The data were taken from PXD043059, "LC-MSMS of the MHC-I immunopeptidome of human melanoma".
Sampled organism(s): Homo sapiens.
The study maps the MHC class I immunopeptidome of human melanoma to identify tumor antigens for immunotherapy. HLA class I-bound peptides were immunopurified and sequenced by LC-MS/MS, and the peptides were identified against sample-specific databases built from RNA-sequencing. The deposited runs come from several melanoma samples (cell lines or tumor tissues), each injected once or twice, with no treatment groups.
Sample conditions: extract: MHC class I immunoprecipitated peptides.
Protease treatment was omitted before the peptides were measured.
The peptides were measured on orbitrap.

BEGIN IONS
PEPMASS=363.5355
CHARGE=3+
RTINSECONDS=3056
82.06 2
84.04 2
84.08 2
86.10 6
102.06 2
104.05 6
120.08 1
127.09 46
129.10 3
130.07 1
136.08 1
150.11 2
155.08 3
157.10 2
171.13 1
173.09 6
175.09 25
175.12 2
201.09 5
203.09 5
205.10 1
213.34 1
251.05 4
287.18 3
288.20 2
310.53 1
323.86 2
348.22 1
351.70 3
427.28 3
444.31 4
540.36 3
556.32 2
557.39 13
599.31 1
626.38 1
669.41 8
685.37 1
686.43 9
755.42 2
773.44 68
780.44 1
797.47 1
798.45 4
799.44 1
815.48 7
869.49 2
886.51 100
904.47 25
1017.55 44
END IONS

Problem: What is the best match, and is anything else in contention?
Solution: AMAEEIRRL
How sure: firm, 99%

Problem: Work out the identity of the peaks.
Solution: Imm-E-H2O 84.04, Imm-L/I 86.10, Imm-E 102.06, Imm-M 104.05, internal AE-CO 173.09, a2 175.09, internal AE 201.09, b2 203.09, y2 288.20, y3-NH3 427.28, y3 444.31, y4-NH3 540.36, y4 557.39, y5-NH3 669.41, y5 686.43, y6-H2O 797.47, y6-NH3 798.45, y6 815.48, y7-NH3 869.49, y7 886.51, y8 1017.55